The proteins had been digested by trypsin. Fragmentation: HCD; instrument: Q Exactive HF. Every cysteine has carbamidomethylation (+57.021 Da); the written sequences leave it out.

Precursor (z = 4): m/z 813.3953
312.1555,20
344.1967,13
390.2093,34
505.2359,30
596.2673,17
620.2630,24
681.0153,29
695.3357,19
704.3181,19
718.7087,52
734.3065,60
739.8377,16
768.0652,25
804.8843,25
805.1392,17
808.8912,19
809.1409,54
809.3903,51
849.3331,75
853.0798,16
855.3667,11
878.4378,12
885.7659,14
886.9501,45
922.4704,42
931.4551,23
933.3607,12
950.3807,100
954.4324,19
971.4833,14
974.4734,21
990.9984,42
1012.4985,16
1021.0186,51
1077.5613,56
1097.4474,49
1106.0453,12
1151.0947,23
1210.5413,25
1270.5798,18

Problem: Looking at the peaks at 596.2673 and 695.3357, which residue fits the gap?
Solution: Gap 99.0684: valine (V), residue mass 99.0684.

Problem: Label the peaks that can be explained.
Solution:
390.2093	y3
505.2359	y4
620.2630	y5
734.3065	y6
849.3331	y7
950.3807	y8
1097.4474	y9
1210.5413	y10
886.9501	y15^2
922.4704	y16^2
990.9984	y17^2
885.7659	y23^3
931.4551	y24^3
974.4734	y25^3
596.2673	b5
695.3357	b6
855.3667	b7
954.4324	b8
1270.5798	b11
704.3181	b12^2
739.8377	b13^2
971.4833	b17^2
1021.0186	b18^2
681.0153	b18^3
1077.5613	b19^2
718.7087	b19^3
1151.0947	b20^2
933.3607	y8-17
878.4378	y15-17^2
312.1555	b3-18
1012.4985	b18-17^2
808.8912	parent-18^4
809.1409	parent-17^4
809.3903	parent-17^4 iso1

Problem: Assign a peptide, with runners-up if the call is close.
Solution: DTIEHVCVSTQHAPRPIVLFTDNDDSQR [99%]

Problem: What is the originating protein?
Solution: ANTAR domain-containing protein (E6A55_01825, A0AAE5ZA73), residues 87 to 114 (other genes whose proteins hold it: 1).

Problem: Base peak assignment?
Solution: At m/z 950.3807: y8, corresponding to the last 8 residues (TDNDDSQR), charge 1+.